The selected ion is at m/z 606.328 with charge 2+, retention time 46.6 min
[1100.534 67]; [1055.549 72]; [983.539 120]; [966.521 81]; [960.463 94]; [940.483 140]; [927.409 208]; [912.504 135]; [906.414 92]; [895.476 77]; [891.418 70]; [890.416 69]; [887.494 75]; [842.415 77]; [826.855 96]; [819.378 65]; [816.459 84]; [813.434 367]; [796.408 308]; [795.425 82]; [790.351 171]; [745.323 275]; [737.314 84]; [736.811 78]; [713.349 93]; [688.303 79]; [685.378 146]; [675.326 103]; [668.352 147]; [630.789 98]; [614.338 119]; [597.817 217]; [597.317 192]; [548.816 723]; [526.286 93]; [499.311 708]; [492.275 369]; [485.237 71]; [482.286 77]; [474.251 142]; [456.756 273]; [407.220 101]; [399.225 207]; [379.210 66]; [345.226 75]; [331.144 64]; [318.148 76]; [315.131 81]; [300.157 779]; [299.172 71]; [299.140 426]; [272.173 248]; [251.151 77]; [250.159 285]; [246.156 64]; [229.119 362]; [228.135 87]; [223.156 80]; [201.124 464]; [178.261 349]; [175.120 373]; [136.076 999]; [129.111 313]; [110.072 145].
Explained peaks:
y1	175.120
y2	272.173
y4	499.311
y5	614.338
y6	685.378
y7	813.434
y7^2	407.220
y8	912.504
y8^2	456.756
y9	983.539
y9^2	492.275
y10^2	548.816
b2	229.119
b3	300.157
b4	399.225
b7	713.349
b9	940.483
y4-NH3	482.286
y6-NH3	668.352
y7-H2O	795.425
y7-NH3	796.408
y8-NH3	895.476
y9-NH3	966.521
a2	201.124
p-NH3^2	597.817
VQ internal	228.135
AVQ internal	299.172
QAD internal	315.131
Potential peptides:
#1 DIAVQADARPR 99%
Intensity explained: 56%
Observed mass: 1210.641 Da
Residues the ladder does not order: A8-R9

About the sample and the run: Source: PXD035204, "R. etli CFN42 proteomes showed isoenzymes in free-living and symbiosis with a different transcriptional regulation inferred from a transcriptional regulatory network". This sample is of Rhizobium etli CFN 42 origin. Digestion was done with trypsin. Fragmentation was carried out by HCD, with LTQ as the instrument.